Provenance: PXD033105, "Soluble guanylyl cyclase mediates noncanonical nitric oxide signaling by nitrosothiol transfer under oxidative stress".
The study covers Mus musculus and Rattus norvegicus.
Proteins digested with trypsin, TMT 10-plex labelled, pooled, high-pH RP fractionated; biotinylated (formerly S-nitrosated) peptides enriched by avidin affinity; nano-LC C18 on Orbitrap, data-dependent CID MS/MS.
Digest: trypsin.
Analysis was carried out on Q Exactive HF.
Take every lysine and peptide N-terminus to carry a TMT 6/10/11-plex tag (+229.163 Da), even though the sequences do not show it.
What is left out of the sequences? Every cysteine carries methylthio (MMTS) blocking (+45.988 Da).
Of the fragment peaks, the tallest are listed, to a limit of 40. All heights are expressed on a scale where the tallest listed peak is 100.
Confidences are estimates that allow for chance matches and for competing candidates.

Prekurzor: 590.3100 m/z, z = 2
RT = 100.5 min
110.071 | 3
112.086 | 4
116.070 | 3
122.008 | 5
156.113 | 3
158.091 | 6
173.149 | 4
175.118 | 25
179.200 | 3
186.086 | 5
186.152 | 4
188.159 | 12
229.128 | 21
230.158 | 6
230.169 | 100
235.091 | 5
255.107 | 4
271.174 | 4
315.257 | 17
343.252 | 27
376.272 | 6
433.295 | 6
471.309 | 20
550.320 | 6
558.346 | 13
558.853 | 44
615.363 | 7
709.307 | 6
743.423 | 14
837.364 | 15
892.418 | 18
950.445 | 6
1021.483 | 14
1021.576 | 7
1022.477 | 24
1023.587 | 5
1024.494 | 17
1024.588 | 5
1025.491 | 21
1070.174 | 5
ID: IQSGQCLR
Confidence: 99%
Lower-ranked matches: -
Modified residues: only the fixed ones | Formula: C45[13C]4H87N14[15N]O14S2 | Theoretical neutral mass: 1178.6103 Da | Mass error: -4.1 ppm | Intensity explained: 53% | Backbone bonds with an ion: 7 of 7 | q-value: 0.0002 | Order taken from the database: none
Peak identities: 175.118 = y1 +R; 709.307 = y6; 837.364 = y7 +Q; 343.252 = b1 +I; 471.309 = b2 +Q; 558.346 = b3 +S; 615.363 = b4 +G; 743.423 = b5 +Q; 892.418 = b6 +C; 158.091 = y1-NH3; 271.174 = y2-NH3; 315.257 = a1; 112.086 = R-NH3 immonium; 230.169 = whole tag